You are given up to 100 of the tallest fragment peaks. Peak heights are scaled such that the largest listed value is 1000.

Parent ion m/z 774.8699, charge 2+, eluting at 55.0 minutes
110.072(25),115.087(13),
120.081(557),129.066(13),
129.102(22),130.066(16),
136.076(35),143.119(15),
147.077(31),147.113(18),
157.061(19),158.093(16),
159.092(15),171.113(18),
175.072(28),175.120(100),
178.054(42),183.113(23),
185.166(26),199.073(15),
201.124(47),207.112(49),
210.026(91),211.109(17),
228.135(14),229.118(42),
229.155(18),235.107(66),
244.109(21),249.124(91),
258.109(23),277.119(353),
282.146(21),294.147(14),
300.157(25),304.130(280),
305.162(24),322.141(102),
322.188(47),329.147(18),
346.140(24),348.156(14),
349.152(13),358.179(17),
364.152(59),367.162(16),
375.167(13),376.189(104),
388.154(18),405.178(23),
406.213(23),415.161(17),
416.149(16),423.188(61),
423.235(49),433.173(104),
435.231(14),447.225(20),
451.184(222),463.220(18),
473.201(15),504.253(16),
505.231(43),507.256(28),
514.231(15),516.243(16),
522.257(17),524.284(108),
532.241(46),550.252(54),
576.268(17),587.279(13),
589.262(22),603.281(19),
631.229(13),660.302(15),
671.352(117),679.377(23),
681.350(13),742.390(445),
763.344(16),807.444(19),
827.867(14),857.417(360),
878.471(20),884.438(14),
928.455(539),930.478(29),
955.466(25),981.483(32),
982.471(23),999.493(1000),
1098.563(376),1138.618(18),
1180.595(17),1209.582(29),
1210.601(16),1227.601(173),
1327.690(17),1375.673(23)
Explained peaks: 175.120 y1, 322.188 y2, 423.235 y3, 524.284 y4, 671.352 y5, 742.390 y6, 857.417 y7, 928.455 y8, 999.493 y9, 1098.563 y10, 1227.601 y11, 175.072 b2, 322.141 b3, 451.184 b4, 550.252 b5, 158.093 y1-NH3, 305.162 y2-NH3, 406.213 y3-NH3, 507.256 y4-NH3, 981.483 y9-H2O, 982.471 y9-NH3, 1209.582 y11-H2O, 157.061 b2-H2O, 304.130 b3-H2O, 433.173 b4-H2O, 532.241 b5-H2O, 603.281 b6-H2O, 147.077 a2, 294.147 a3, 423.188 a4, 522.257 a5, 143.119 VA-CO internal, 171.113 VA internal, 201.124 EV-CO internal, 207.112 SF-CO internal, 211.109 EV-H2O internal, 229.118 EV internal, 235.107 SF internal, 249.124 FT internal, 258.109 AAD internal, 277.119 FE internal, 282.146 EVA-H2O internal, 300.157 EVA internal, 329.147 AADA internal, 346.140 SFE-H2O internal, 358.179 FEV-H2O internal, 364.152 SFE internal, 376.189 FEV internal, 405.178 ADAF internal, 447.225 FEVA internal, 463.220 SFEV internal, 120.081 imm F
Assignment: SSFEVAADAFTTFR
Est. probability: 99%
PTMs: none | Formula: C70H101N17O23 | Explained intensity: 86% | Backbone bonds with an ion: 12 of 13 | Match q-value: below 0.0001 | Precursor neutral mass: 1547.725 Da

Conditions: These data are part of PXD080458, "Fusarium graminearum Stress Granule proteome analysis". Taxonomy: Fusarium graminearum. The sample: extract: stress granule-enriched fraction. Enzyme used for proteolysis: trypsin. The instrument used was Q Exactive.